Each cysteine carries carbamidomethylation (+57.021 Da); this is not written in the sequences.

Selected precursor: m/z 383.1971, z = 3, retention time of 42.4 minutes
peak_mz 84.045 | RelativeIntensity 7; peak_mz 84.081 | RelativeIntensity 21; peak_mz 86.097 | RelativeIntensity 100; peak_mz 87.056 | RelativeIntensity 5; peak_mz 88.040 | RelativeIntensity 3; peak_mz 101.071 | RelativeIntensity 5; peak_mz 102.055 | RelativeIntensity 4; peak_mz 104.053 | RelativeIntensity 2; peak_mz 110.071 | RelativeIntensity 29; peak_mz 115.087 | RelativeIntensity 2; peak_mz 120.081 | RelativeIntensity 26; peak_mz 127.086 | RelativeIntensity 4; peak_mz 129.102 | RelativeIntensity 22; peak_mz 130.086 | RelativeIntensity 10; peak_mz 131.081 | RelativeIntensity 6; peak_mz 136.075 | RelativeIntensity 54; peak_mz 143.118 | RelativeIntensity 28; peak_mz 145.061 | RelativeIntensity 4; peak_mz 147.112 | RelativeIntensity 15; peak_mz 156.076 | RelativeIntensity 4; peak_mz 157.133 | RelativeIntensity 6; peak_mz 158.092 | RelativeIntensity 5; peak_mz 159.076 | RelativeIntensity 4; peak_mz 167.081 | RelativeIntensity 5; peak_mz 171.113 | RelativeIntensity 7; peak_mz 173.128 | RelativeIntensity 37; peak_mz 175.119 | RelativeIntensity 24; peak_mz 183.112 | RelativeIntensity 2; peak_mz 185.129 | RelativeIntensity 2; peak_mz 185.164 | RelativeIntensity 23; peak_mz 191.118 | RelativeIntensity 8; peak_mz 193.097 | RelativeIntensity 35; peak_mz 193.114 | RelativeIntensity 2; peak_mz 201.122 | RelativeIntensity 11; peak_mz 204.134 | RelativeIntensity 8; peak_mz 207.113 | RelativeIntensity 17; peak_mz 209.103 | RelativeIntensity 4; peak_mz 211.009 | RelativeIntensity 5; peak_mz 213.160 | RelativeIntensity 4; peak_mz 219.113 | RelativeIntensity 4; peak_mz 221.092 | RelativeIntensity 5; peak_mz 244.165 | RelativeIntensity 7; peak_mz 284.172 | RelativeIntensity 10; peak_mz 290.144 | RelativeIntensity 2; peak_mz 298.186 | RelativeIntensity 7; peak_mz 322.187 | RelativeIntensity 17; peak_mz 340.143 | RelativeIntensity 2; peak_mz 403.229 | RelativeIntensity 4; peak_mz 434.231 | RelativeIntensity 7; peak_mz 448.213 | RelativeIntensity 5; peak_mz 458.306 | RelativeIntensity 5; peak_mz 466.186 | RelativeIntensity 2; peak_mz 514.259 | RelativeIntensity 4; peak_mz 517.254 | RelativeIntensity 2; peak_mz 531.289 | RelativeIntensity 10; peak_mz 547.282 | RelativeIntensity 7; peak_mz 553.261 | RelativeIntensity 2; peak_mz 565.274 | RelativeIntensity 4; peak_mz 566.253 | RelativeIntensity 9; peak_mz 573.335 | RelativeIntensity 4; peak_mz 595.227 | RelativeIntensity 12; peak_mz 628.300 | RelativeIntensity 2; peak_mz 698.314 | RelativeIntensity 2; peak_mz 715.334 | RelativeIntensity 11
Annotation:
147.112  y1 +K
284.172  y2 +H
207.113  y3 2+ +E
514.259  y4 +T
628.300  y5 +N
715.334  y6 +S
213.160  b2 +VL
129.102  y1-H2O
130.086  y1-NH3
698.314  y6-NH3
185.164  a2
84.045  immonium E-H2O
84.081  immonium K-NH3
86.097  immonium L/I
87.056  immonium N
102.055  immonium E
110.071  immonium H
136.075  immonium Y
Best match: VLGYSNTEHK (0.99)
Modifications: none
Calculated mass: 1146.5669 Da
From protein: 4a-hydroxytetrahydrobiopterin dehydratase (LOC100815328, I1JDK1)
Protein positions: 75-84
Organism: Glycine max
Precursor neutral mass: 1146.569 Da
Order not shown by the fragments: V1-L2, G3-Y4

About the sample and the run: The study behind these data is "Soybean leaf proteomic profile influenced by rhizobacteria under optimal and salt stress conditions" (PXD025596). The sample is from Glycine max. Sample details: material: leaf; setting: growth chamber, vermiculite; time: 28 days after planting. enzyme=trypsin. Spectrometer: Q Exactive HF.